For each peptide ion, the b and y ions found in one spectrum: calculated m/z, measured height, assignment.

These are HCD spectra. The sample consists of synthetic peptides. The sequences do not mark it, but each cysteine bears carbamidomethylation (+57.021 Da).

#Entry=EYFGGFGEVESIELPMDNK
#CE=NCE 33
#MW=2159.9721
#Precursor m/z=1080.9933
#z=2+
M/Z | int | assignment
147.113 | 0.04 | y(1)
261.156 | 0.17 | y(2)
293.113 | 0.15 | b(2)
376.183 | 0.14 | y(3)
440.182 | 0.01 | b(3)
497.203 | 0.01 | b(4)
507.223 | 0.06 | y(4)
554.225 | 0.03 | b(5)
604.276 | 1.00 | y(5)
701.293 | 0.01 | b(6)
717.360 | 0.20 | y(6)
758.314 | 0.01 | b(7)
846.403 | 0.10 | y(7)
887.357 | 0.02 | b(8)
959.487 | 0.04 | y(8)
986.425 | 0.01 | b(9)
1046.519 | 0.10 | y(9)
1115.468 | 0.01 | b(10)
1175.561 | 0.10 | y(10)
1274.630 | 0.07 | y(11)
1403.672 | 0.02 | y(12)
1460.694 | 0.07 | y(13)
1607.762 | 0.01 | y(14)
1664.784 | 0.01 | y(15)
1721.805 | 0.03 | y(16)
1868.874 | 0.01 | y(17)
//

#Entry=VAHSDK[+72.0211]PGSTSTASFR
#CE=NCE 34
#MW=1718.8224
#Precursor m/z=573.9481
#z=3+
M/Z | int | assignment
171.113 | 0.06 | b(2)
175.119 | 0.24 | y(1)
308.172 | 0.21 | b(3)
322.187 | 0.05 | y(2)
355.677 | 0.12 | b(6)^2+
395.204 | 0.11 | b(4)
404.203 | 0.15 | b(7)^2+
409.219 | 0.26 | y(3)
432.714 | 0.19 | b(8)^2+
476.230 | 0.02 | b(9)^2+
480.257 | 0.52 | y(4)
505.749 | 0.10 | y(10)^2+
510.231 | 0.23 | b(5)
581.304 | 0.54 | y(5)
668.336 | 0.86 | y(6)
710.347 | 1.00 | b(6)
769.384 | 0.51 | y(7)
807.400 | 0.02 | b(7)
856.416 | 0.30 | y(8)
864.421 | 0.17 | b(8)
913.437 | 0.26 | y(9)
951.453 | 0.06 | b(9)
1010.490 | 0.13 | y(10)
//

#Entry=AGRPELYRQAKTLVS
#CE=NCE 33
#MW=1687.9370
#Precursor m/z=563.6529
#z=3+
M/Z | int | assignment
106.050 | 0.12 | y(1)
129.066 | 0.02 | b(2)
205.118 | 0.33 | y(2)
285.167 | 0.17 | b(3)
472.259 | 0.13 | b(8)^2+
511.262 | 0.12 | b(5)
536.288 | 0.07 | b(9)^2+
571.807 | 0.28 | b(10)^2+
589.848 | 0.02 | y(10)^2+
624.346 | 0.05 | b(6)
635.854 | 1.00 | b(11)^2+
686.378 | 0.45 | b(12)^2+
702.896 | 0.05 | y(12)^2+
742.920 | 0.80 | b(13)^2+
792.454 | 0.07 | b(14)^2+
//